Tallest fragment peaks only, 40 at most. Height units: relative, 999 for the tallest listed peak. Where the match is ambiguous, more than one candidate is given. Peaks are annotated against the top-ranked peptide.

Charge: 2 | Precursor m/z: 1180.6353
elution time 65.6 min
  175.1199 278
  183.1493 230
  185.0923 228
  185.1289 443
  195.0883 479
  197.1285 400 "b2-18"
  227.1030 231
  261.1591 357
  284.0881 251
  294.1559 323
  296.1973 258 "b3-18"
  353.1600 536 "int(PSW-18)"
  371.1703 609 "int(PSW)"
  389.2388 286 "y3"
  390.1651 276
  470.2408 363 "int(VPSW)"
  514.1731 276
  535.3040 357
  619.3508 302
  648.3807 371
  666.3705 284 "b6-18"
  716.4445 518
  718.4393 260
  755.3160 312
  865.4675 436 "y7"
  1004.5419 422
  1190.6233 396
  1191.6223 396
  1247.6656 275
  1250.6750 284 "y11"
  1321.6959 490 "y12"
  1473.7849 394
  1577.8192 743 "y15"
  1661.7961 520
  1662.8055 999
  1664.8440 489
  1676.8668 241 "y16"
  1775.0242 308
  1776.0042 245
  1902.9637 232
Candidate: LTVPSWVGAQANTAVAEYILEK (probable, 90%)
Mods: none
Calculated mass: 2359.2424 Da
Matched intensity: 33%
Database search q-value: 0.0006
Protein match: ABC transporter substrate-binding protein (OGH68_22465, A0ABY6IB75)

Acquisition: In terms of species, the sample is from Streptomyces peucetius subsp. caesius. Protein cleavage by trypsin. The mass spectrometer used was Q Exactive HF, with HCD as the fragmentation method.